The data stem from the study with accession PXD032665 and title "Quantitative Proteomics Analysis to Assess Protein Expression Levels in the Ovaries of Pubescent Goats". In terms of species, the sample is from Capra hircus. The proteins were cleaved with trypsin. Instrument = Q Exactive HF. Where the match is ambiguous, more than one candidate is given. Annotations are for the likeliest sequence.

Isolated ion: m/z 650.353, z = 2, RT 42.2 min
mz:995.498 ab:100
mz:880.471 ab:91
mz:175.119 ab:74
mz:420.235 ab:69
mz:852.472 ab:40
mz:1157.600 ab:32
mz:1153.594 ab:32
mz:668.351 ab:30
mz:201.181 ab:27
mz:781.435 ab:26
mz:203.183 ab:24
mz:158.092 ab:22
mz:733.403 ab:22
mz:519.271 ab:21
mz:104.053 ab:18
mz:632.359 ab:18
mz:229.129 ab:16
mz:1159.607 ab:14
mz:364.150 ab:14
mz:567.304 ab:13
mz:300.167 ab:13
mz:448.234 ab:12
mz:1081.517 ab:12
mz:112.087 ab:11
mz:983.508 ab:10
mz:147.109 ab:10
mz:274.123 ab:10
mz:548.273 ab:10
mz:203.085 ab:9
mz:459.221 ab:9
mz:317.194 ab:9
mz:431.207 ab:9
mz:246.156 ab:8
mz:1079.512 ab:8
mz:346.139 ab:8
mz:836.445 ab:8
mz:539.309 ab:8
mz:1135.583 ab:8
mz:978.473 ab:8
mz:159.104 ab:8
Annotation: 175.119 -> y1, 246.156 -> y2, 317.194 -> y3, 448.234 -> y4, 519.271 -> y5, 632.359 -> y6, 733.403 -> y7, 880.471 -> y8, 420.235 -> b1, 567.304 -> b2, 668.351 -> b3, 781.435 -> b4, 852.472 -> b5, 983.508 -> b6, 158.092 -> y1-NH3, 229.129 -> y2-NH3, 300.167 -> y3-NH3, 431.207 -> y4-NH3, 539.309 -> a2, 203.085 -> internal AM, 274.123 -> internal AMA, 104.053 -> imm. M, 112.087 -> imm. R-NH3
Candidates:
1. [+304.2054]-DFTLAMAAR: 0.99
Modifications: an iTRAQ 8-plex tag on the N-terminus
Theoretical neutral mass: 1298.6960 Da
Intensity explained: 63%
Bond coverage: 8 of 8
Order taken from the database: none